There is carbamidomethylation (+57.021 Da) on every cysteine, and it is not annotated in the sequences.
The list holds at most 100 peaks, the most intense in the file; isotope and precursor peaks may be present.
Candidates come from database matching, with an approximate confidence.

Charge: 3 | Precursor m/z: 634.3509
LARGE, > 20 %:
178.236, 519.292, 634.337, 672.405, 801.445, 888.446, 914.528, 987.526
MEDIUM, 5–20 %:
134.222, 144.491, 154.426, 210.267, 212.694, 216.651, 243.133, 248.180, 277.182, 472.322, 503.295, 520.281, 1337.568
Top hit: APEPPPLDAVIEAEALLR
Match confidence: 90%
Mods: none; Molecular formula: C86H141N21O27; Monoisotopic mass: 1900.0306 Da; Mass error: +0.2 ppm; Explained intensity: 47%; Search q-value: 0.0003
What each peak is: 801.445 (y(7)+); 672.405 (y(6)+); 888.446 (b(9)+); 914.528 (y(8)+); 987.526 (b(10)+); 243.133 (int(IE)); 472.322 (y(4)+)

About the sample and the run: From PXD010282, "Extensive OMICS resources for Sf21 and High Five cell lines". Species listed for the study: Spodoptera frugiperda and Trichoplusia ni. The sample was digested using trypsin. Charge deconvolution was applied to those fragments whose charge was readable.